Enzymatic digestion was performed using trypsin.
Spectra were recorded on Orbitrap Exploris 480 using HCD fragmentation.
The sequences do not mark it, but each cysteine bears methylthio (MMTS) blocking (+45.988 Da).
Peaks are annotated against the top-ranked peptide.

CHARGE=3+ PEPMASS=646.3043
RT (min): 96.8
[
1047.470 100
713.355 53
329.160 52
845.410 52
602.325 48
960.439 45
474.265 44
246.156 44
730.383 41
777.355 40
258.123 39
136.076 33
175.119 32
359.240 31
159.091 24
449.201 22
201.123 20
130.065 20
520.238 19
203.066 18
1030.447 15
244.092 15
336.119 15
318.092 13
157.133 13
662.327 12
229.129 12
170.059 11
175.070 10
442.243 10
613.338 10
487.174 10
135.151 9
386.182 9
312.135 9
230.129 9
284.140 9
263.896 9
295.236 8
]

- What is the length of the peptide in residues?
  Residue count: 17.

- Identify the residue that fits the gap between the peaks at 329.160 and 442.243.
  A difference of 113.083 is observed; it matches leucine or isoleucine (L/I), residue mass 113.084.

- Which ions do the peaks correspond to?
  y_1 +R (175.119); y_2 +A (246.156); y_3 +I (359.240); y_4 +D (474.265); y_5 +Q (602.325); y_6 +Q (730.383); y_7 +D (845.410); y_8 +D (960.439); y_9 +S (1047.470); b_2 +WA (258.123); b_3 +A (329.160); b_4 +L (442.243); b_6 +GY (662.327); b_7 +D (777.355); y_2-NH3 (229.129); y_6-NH3 (713.355); y_9-NH3 (1030.447); a_2 (230.129); internal-SD-CO (175.070); internal-IS (201.123); internal-SD (203.066); internal-DQ (244.092); internal-SDD (318.092); internal-GYD (336.119); internal-LGYD (449.201); immonium Y (136.076); immonium W (159.091)

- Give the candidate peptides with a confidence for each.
  WAALGYDISDDQQDIAR (confidence 0.99)

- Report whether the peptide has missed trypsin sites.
  No, none.